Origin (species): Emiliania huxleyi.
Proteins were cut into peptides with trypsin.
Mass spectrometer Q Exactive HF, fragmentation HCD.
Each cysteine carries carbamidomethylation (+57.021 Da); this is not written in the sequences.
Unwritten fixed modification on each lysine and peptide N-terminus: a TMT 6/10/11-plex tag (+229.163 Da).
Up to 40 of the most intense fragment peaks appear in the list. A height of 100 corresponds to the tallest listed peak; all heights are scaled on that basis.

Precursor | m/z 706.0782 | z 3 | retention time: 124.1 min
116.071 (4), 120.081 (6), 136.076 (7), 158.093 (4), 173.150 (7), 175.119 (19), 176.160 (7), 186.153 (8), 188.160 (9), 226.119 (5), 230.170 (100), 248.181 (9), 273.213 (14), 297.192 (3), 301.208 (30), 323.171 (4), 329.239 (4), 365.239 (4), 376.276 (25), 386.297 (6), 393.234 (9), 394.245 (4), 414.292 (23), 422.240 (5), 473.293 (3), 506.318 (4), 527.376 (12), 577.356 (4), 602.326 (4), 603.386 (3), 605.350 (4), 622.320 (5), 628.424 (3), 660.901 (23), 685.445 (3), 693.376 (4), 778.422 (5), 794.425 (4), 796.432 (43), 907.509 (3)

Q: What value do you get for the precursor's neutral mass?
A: Result 2115.213 Da; calc: (m/z − 1.00728) × 3.

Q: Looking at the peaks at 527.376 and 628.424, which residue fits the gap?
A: Spacing 101.048 -> threonine (T), residue mass 101.048.

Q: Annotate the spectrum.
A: 175.119 [y1], 602.326 [y6], 796.432 [y8], 301.208 [b1], 414.292 [b2], 527.376 [b3], 628.424 [b4], 685.445 [b5], 603.386 [b7^2], 660.901 [b8^2], 158.093 [y1-NH3], 778.422 [y8-H2O], 273.213 [a1], 386.297 [a2], 226.119 [PAG internal], 323.171 [PPAG internal], 422.240 [PPAGV internal], 473.293 [KD internal], 693.376 [GYKD internal], 136.076 [Imm-Y], 230.170 [cleaved tag]

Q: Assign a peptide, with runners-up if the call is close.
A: ALLTGYKDPPAGVAER
How sure: 0.99